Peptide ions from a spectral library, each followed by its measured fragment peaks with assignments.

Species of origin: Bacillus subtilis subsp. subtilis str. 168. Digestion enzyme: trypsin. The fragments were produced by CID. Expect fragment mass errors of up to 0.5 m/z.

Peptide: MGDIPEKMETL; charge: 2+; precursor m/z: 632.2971
    mz 847.5 intens 100 [y7]
    mz 389.2 intens 36 [a4]
    mz 848.6 intens 35 [y7 isotope]
    mz 770.1 intens 33
    mz 417.2 intens 26 [b4]
    mz 623.3 intens 24 [p-H2O++]
    mz 304.1 intens 22 [b3]
    mz 479.4 intens 16
    mz 566.8 intens 14 [y10++ or b10++]
    mz 1031.6 intens 14 [b9]
    mz 486.4 intens 14 [a5]
    mz 614.6 intens 13
    mz 316.2 intens 12
    mz 713.4 intens 11
    mz 317.2 intens 11
    mz 716.5 intens 9
    mz 567.5 intens 9
    mz 624.0 intens 8
    mz 829.5 intens 8 [y7-H2O]
    mz 746.5 intens 7
    mz 1032.6 intens 7 [b9 isotope]
    mz 390.3 intens 7
    mz 938.6 intens 7
    mz 485.4 intens 6
    mz 558.0 intens 6
    mz 771.2 intens 6
    mz 956.6 intens 6
    mz 1132.5 intens 6
    mz 615.4 intens 5
    mz 501.4 intens 5
    mz 502.4 intens 4
    mz 717.5 intens 4
    mz 233.1 intens 4 [y2]
    mz 957.7 intens 4
    mz 484.4 intens 4
    mz 830.5 intens 4
    mz 355.3 intens 4
    mz 960.6 intens 4 [y8]
    mz 431.4 intens 3
    mz 947.3 intens 3
Confidence: confident

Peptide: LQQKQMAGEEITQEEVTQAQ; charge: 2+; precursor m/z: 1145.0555
    mz 1127.7 intens 100
    mz 1072.8 intens 82
    mz 1256.9 intens 76 [b11]
    mz 1257.8 intens 64 [b11 isotope]
    mz 1063.5 intens 63
    mz 1843.2 intens 61 [b16]
    mz 1072.1 intens 53 [b19++]
    mz 1014.6 intens 50 [b9]
    mz 1033.6 intens 47 [y9]
    mz 848.3 intens 45
    mz 828.5 intens 44 [b7]
    mz 1486.0 intens 41 [b13]
    mz 1844.1 intens 36 [b16 isotope]
    mz 1054.9 intens 32
    mz 1845.1 intens 32
    mz 1024.7 intens 32 [y18++]
    mz 972.4 intens 31
    mz 1357.8 intens 31 [b12]
    mz 1015.6 intens 30 [b9 isotope]
    mz 1058.7 intens 26
    mz 1615.0 intens 26 [b14]
    mz 913.4 intens 25
    mz 1128.7 intens 25
    mz 447.4 intens 25 [y4]
    mz 1034.7 intens 24 [y9 isotope]
    mz 1036.9 intens 24 [b18++]
    mz 1258.8 intens 23
    mz 1016.6 intens 22
    mz 1532.9 intens 22 [y14]
    mz 1945.2 intens 22
    mz 1358.8 intens 21 [b12 isotope]
    mz 741.6 intens 21
    mz 1461.9 intens 21 [y13]
    mz 922.3 intens 21 [b16++]
    mz 829.6 intens 20 [b7 isotope]
    mz 1129.7 intens 20
    mz 952.4 intens 20
    mz 1743.8 intens 20 [b15]
    mz 947.6 intens 19
    mz 773.6 intens 19
Confidence: confident